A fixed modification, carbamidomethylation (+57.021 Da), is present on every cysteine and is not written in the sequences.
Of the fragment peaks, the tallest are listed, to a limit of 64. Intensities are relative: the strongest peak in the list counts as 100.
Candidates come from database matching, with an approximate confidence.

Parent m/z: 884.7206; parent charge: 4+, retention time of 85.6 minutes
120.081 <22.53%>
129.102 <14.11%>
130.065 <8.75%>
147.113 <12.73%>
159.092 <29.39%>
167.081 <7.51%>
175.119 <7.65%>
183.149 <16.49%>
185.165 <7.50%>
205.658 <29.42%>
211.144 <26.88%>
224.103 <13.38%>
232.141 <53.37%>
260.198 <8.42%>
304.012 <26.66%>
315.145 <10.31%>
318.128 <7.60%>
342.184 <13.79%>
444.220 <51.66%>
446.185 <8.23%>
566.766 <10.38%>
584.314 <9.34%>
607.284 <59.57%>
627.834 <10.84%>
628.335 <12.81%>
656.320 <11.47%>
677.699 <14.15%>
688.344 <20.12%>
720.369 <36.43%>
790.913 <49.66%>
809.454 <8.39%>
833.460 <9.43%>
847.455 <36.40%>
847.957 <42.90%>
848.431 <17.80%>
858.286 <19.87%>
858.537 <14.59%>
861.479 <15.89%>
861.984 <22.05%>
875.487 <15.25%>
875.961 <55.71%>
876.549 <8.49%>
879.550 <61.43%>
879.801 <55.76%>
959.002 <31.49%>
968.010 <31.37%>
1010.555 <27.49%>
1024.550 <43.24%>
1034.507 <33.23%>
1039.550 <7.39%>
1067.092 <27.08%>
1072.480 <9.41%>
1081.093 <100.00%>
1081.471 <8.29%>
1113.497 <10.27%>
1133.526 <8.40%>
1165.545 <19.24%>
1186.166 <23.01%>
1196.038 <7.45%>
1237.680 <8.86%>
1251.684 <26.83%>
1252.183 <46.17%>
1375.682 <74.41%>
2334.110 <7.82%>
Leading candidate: REDVVLGRPMTPTQIGPSLLPIMWQLYPDGR
Conf.: 0.99
Mods: none
Formula: C159H255N43O44S2
Calculated mass: 3534.8480 Da
Error: +1.5 ppm
Backbone bonds with an ion: 15 of 30
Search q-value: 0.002
Stretches of unproven order: R1-T11, P12-Q14, P17-S18, P21-I22, P28-D29
What each peak is:
120.081 <22.53%> <unassigned>
129.102 <14.11%> <unassigned>
130.065 <8.75%> <unassigned>
147.113 <12.73%> <unassigned>
159.092 <29.39%> <imm. W>
167.081 <7.51%> <unassigned>
175.119 <7.65%> <y1>
183.149 <16.49%> <internal LP-CO>
185.165 <7.50%> <unassigned>
205.658 <29.42%> <unassigned>
211.144 <26.88%> <internal LP>
224.103 <13.38%> <unassigned>
232.141 <53.37%> <y2>
260.198 <8.42%> <unassigned>
304.012 <26.66%> <unassigned>
315.145 <10.31%> <internal WQ>
318.128 <7.60%> <internal MW>
342.184 <13.79%> <internal PIM>
444.220 <51.66%> <y4>
446.185 <8.23%> <internal MWQ>
566.766 <10.38%> <unassigned>
584.314 <9.34%> <b16+++>
607.284 <59.57%> <y5>
627.834 <10.84%> <b11++>
628.335 <12.81%> <b11++ 13C>
656.320 <11.47%> <internal PIMWQ>
677.699 <14.15%> <unassigned>
688.344 <20.12%> <y11++>
720.369 <36.43%> <y6>
790.913 <49.66%> <b14++>
809.454 <8.39%> <unassigned>
833.460 <9.43%> <unassigned>
847.455 <36.40%> <b15++>
847.957 <42.90%> <b15++ 13C>
848.431 <17.80%> <y7>
858.286 <19.87%> <unassigned>
858.537 <14.59%> <unassigned>
861.479 <15.89%> <unassigned>
861.984 <22.05%> <unassigned>
875.487 <15.25%> <unassigned>
875.961 <55.71%> <b16++>
876.549 <8.49%> <unassigned>
879.550 <61.43%> <unassigned>
879.801 <55.76%> <unassigned>
959.002 <31.49%> <b18-H2O++>
968.010 <31.37%> <b18++>
1010.555 <27.49%> <unassigned>
1024.550 <43.24%> <b19++>
1034.507 <33.23%> <y8>
1039.550 <7.39%> <unassigned>
1067.092 <27.08%> <unassigned>
1072.480 <9.41%> <unassigned>
1081.093 <100.00%> <b20++>
1081.471 <8.29%> <unassigned>
1113.497 <10.27%> <unassigned>
1133.526 <8.40%> <unassigned>
1165.545 <19.24%> <y9>
1186.166 <23.01%> <b22++>
1196.038 <7.45%> <unassigned>
1237.680 <8.86%> <unassigned>
1251.684 <26.83%> <b23++>
1252.183 <46.17%> <b23++ 13C>
1375.682 <74.41%> <y11>
2334.110 <7.82%> <unassigned>

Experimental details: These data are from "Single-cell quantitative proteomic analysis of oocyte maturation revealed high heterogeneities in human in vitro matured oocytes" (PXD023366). The sample was prepared from Homo sapiens. Cleavage enzyme: trypsin. Data were collected with HCD fragmentation on Q Exactive HF.